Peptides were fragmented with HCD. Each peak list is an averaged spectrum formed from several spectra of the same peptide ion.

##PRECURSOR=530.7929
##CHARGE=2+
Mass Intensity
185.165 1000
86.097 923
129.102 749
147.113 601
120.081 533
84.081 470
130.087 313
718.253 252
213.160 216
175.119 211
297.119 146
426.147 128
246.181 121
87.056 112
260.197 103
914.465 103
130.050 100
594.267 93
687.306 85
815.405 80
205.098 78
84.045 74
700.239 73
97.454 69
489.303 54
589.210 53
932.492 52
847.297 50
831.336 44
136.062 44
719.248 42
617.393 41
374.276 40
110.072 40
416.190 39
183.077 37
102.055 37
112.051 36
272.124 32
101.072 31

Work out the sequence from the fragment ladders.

The precursor ion (m/z 530.7929, charge 2+) has a neutral mass of 1059.571 Da.

y series read C-terminus first; origin at water plus a proton (19.018):
y1 147.113: +128.095 = K
y2 246.181: +99.068 = V
y3 374.276: +128.095 = K
y4 489.303: +115.027 = D
y5 617.393: +128.090 = K
Remaining mass between the last y ion and MH+: 443.19 = a gap that this step does not resolve

b series read N-terminus first; origin at a proton (1.007):
b? 183.077: +182.070 = a gap that this step does not resolve
b? 297.119: +114.042 = N
b? 687.306: +390.187 = a gap that this step does not resolve
b? 815.405: +128.099 = K
b? 914.465: +99.060 = V
From the last b ion to the whole peptide (MH+ - H2O): 128.10 = K

From b 297.119, y 617.393 and the neutral mass: 147.07 = F

The steps fix [182.070 Da]NFKDKVK, where a mass stands for residues that they leave open.

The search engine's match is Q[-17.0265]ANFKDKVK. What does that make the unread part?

182.070 = Q[-17.0265]A (calculated 182.069)
Whole peptide: calculated 1059.571 Da, measured 1059.571.

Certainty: secure, 99%
Marked peaks: 84.05 -> a1, 84.08 -> immonium K-NH3, 87.06 -> immonium N, 120.08 -> immonium F, 129.10 -> y1-H2O, 130.09 -> y1-NH3, 147.11 -> y1, 183.08 -> b2, 246.18 -> y2, 297.12 -> b3, 374.28 -> y3, 489.30 -> y4, 617.39 -> y5, 687.31 -> b6, 815.41 -> b7, 914.47 -> b8